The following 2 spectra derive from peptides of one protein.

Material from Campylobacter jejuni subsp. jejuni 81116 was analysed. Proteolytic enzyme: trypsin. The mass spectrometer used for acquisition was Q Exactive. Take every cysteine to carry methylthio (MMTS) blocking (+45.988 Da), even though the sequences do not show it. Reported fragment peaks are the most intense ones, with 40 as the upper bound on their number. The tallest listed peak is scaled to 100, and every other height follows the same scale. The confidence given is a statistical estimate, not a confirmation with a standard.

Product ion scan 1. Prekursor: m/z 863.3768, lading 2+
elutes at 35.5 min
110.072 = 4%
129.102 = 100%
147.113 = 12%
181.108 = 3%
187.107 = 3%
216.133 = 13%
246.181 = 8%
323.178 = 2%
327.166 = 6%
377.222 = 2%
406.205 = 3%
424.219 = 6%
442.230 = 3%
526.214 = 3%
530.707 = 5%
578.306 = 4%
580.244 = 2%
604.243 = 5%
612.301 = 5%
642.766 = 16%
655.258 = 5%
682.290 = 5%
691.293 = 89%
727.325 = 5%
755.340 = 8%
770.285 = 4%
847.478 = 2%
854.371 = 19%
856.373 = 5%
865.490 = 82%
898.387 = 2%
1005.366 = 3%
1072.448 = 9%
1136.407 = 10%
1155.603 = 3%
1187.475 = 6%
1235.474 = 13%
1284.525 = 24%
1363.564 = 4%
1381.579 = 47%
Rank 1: ESKPPDSSKDECMVK
Confidence in the match: confident, 99%
Peak annotations: y1-18 (129.102), y1 (147.113), internal SK (216.133), y2 (246.181), b3-18 (327.166), y3 (377.222), b4-18 (424.219), b4 (442.230), y4 (526.214), internal PPDSSK (612.301), y11^2+ (642.766), y5 (655.258), y12-18^2+ (682.290), y12^2+ (691.293), y13^2+ (755.340), y6 (770.285), parent-18^2+ (854.371), y7 (898.387), y9 (1072.448), y10 (1187.475), y11 (1284.525), y12-18 (1363.564), y12 (1381.579)

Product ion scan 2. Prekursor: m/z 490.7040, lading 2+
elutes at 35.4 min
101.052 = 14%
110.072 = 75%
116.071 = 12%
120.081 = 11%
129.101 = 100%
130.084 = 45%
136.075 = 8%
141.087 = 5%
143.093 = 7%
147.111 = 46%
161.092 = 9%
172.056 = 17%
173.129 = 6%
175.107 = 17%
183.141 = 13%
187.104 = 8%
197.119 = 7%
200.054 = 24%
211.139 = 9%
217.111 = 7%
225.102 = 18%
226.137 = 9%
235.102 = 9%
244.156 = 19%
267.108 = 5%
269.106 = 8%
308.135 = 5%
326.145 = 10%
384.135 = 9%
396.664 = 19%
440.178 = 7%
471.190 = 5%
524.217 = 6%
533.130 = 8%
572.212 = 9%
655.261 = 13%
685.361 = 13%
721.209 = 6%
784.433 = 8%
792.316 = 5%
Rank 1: TSHMDCIK
Confidence in the match: confident, 99%
Peak annotations: immonium H (110.072), y1-18 (129.101), y1-17 (130.084), y1 (147.111), a2 (161.092), internal HM (269.106), b3-18 (308.135), b3 (326.145), internal HMD (384.135), y6^2+ (396.664), y7^2+ (440.178), y4 (524.217), internal HMDC (533.130), b5 (572.212), y5 (655.261), b6 (721.209), y6 (792.316)

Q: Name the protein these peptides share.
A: Serotransferrin (TF, Q29443, Bos taurus).

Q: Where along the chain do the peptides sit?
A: TSHMDCIK (61-68), ESKPPDSSKDECMVK (351-365).

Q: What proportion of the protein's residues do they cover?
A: Coverage 3% (23/704 residues).